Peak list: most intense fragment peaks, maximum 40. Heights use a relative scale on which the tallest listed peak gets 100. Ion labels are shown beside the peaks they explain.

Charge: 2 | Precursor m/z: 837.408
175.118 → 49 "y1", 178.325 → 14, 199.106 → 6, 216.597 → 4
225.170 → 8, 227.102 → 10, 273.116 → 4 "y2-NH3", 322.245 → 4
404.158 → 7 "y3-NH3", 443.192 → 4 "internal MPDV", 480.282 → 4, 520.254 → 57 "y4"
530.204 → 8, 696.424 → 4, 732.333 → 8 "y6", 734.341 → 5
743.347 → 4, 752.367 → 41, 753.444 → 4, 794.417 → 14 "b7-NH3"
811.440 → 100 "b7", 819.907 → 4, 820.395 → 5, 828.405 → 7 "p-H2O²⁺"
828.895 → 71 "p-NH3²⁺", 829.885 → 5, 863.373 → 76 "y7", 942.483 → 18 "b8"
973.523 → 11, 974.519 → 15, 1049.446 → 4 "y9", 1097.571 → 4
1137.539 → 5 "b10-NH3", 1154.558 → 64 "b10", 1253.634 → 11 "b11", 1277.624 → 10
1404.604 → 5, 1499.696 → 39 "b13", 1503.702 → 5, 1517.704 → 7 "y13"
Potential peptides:
1. RIVQQADMPDVMDR (prob. 99%)
PTMs: none; Bonds covered: 7 of 13; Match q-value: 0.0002; Stretches of unproven order: I2-Q5, A6-D7, P9-D10, M12-D13

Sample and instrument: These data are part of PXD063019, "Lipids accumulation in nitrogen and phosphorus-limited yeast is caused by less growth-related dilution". The study covers Yarrowia lipolytica and Rhodotorula toruloides. Experimental condition: strain: IFO0880; material: cells; method: label-free data-dependent acquisition, Orbitrap Fusion Lumos. The digestion used trypsin. Fragmentation mode: HCD.